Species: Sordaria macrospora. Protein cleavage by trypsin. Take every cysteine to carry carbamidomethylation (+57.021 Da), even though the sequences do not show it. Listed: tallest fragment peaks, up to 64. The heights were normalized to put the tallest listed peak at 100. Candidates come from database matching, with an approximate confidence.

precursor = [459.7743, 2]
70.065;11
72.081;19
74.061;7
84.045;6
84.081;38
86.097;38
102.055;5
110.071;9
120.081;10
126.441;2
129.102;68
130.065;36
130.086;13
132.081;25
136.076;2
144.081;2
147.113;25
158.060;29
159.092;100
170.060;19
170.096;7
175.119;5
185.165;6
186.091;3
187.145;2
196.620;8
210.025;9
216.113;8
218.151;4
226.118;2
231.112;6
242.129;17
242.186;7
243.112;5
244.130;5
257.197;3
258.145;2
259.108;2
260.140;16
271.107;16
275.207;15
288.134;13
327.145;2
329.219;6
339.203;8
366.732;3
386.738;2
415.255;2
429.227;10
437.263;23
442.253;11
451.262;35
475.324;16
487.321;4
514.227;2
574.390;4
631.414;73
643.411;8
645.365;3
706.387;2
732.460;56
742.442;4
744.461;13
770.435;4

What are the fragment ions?
72.081 (immonium V), 74.061 (immonium T), 84.081 (immonium K-NH3), 86.097 (immonium L/I), 129.102 (y1-H2O), 130.086 (y1-NH3), 147.113 (y1), 159.092 (immonium W), 226.118 (GVS-H2O internal), 242.186 (LK internal), 244.130 (GVS internal), 257.197 (y2-H2O), 258.145 (TGV internal), 260.140 (a2), 275.207 (y2), 288.134 (b2), 327.145 (b3-H2O), 329.219 (SLK internal), 366.732 (y7++), 451.262 (p-NH3++), 475.324 (y4), 574.390 (y5), 631.414 (y6), 732.460 (y7)

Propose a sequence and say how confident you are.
{"WTGVSLKK": "very strong, 99%"}